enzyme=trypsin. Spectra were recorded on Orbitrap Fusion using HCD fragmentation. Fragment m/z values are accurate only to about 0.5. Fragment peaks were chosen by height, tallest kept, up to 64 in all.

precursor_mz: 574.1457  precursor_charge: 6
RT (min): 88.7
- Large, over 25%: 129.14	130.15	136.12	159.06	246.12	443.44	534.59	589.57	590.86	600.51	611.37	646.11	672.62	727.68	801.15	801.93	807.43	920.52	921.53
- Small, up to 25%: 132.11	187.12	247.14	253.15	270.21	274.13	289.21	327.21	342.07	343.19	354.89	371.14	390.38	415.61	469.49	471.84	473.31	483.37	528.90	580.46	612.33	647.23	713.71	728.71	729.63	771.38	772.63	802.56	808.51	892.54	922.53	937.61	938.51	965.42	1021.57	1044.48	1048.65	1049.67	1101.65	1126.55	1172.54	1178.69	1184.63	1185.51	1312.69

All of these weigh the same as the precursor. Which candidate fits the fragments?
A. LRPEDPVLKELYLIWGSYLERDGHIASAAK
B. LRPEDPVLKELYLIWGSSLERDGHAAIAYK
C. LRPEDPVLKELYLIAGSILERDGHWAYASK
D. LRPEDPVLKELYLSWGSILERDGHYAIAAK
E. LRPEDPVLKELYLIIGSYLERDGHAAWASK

LRPEDPVLKELYLSWGSILERDGHYAIAAK, labeled D. A count of matched b and y ions gives 12 for A, 15 for B, 11 for C, 19 for D and 12 for E.

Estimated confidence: near certain, 99%
Marked peaks: 129.14 y1-H2O, 136.12 immonium Y, 159.06 immonium W, 253.15 b2-NH3, 270.21 b2, 289.21 y3, 354.89 b6^2+, 473.31 y5, 534.59 y15^3+, 589.57 b10^2+, 611.37 b5, 612.33 b5 isotope, 646.11 b11^2+, 672.62 y12^2+, 727.68 b12^2+, 772.63 y14^2+, 801.15 y15^2+, 807.43 b7, 808.51 b7 isotope, 892.54 a8, 920.52 b8 or b15^2+, 937.61 y17^2+, 1048.65 b9, 1049.67 b9 isotope, 1101.65 y10